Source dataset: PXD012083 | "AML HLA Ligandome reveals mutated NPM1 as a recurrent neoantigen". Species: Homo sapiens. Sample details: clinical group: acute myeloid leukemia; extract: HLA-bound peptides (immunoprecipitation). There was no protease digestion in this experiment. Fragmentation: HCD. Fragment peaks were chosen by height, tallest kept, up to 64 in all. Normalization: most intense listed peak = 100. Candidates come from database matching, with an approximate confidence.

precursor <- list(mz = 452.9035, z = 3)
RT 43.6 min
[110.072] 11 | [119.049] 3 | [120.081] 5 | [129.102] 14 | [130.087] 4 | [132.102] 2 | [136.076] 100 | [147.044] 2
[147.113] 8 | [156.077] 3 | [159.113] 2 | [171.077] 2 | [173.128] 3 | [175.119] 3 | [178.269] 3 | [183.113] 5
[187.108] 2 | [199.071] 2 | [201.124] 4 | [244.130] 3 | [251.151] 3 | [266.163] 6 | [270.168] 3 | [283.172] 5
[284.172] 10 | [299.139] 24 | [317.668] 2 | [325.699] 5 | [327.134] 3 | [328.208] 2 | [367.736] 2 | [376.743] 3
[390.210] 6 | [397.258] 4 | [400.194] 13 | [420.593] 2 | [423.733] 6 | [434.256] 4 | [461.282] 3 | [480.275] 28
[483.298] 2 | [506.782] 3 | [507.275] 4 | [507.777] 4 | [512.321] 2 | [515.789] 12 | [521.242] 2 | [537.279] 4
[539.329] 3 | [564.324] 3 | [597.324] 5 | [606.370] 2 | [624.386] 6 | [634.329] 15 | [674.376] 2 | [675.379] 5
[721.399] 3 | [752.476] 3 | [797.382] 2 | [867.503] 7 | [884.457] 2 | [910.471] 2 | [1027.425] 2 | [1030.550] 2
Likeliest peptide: YYYDKNIIHK, very strong, 99%
Modified residues: none
Molecular formula: C65H93N15O17
Monoisotopic mass: 1355.6874 Da
Mass error: +0.9 ppm
Share of listed intensity explained: 60%
Precursor neutral mass: 1355.689 Da
Order not shown by the fragments: N6-I7
Assignments: 147.113 (y1) | 284.172 (y2) | 397.258 (y3) | 624.386 (y5) | 752.476 (y6) | 376.743 (y6(2+)) | 867.503 (y7) | 434.256 (y7(2+)) | 515.789 (y8(2+)) | 597.324 (y9(2+)) | 327.134 (b2) | 537.279 (b8(2+)) | 129.102 (y1-18) | 130.087 (y1-17) | 266.163 (y2-18) | 506.782 (y8-18(2+)) | 507.275 (y8-17(2+)) | 299.139 (a2) | 244.130 (internal DK) | 251.151 (internal IH) | 110.072 (imm. H) | 136.076 (imm. Y) | 507.777 (y8-17(2+)+i)